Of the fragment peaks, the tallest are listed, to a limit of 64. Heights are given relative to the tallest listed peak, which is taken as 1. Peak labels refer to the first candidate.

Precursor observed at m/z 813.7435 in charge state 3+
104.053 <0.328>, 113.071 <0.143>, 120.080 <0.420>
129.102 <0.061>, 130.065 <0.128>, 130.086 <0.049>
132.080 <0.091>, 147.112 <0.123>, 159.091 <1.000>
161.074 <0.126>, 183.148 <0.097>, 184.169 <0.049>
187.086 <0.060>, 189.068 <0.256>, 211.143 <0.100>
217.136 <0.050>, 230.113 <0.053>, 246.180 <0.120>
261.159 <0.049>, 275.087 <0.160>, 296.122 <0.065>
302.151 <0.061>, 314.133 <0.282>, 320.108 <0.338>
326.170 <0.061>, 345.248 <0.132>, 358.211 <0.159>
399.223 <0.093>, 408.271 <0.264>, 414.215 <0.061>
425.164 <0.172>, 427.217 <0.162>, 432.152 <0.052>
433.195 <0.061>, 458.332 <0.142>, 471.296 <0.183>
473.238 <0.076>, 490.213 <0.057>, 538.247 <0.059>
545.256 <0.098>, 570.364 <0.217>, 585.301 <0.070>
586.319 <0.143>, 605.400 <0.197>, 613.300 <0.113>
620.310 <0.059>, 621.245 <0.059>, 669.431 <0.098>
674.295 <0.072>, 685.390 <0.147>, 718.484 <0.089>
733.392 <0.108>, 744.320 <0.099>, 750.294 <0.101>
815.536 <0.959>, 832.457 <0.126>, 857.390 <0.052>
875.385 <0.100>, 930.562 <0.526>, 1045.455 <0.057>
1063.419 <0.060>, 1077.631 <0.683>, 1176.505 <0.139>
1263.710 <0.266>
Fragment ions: 147.112 is y1 +K, 246.180 is y2 +V, 345.248 is y3 +V, 458.332 is y4 +L, 605.400 is y5 +F, 718.484 is y6 +L, 815.536 is y7 +P, 408.271 is y7 2+, 930.562 is y8 +D, 1077.631 is y9 +F, 1263.710 is y10 +W, 189.068 is b2 +GM, 320.108 is b3 +M, 433.195 is b4 +L, 490.213 is b5 +G, 750.294 is b7 +ME, 1063.419 is b10 +PTD, 1176.505 is b11 +L, 129.102 is y1-H2O, 130.086 is y1-NH3, 161.074 is a2, 183.148 is int. PL-CO, 211.143 is int. PL, 261.159 is int. LF, 296.122 is int. PTD-H2O, 302.151 is int. MLG, 314.133 is int. PTD, 326.170 is int. DPL, 358.211 is int. PLF, 427.217 is int. PTDL, 471.296 is int. PLFL, 473.238 is int. FDPL, 570.364 is int. PLFLV, 613.300 is int. PTDLW, 669.431 is int. PLFLVV, 104.053 is M immonium, 120.080 is F immonium, 159.091 is W immonium
Shortlist:
1) GMMLGMEPTDLWFDPLFLVVK (prob. 99%)
Modified residues: none
Theoretical neutral mass: 2438.2088 Da
Error: -0.1 ppm
Share of listed intensity explained: 78%
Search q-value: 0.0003
Residues the ladder does not order: G1-M2, M6-E7, P8-D10

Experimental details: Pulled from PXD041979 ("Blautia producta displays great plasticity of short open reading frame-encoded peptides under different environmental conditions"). Sampled organism(s): Blautia producta ATCC 27340 = DSM 2950. These conditions combined YCFA or BHI medium, different pH values and supplements (yeast extract, short-chain fatty acids or LPS). Full proteomes and low-molecular-weight fractions (after acidic or basic depletion of large proteins) were analysed by bottom-up proteomics, and two conditions were also analysed by top-down proteomics. The sample: strain: DSM 2950; genome: CP039126; material: cells; time: exponential phase; medium: YCFA; extract: low-molecular-weight fraction, basic depletion (ACN/TEAB). Protease: trypsin. The data were collected using HCD fragmentation.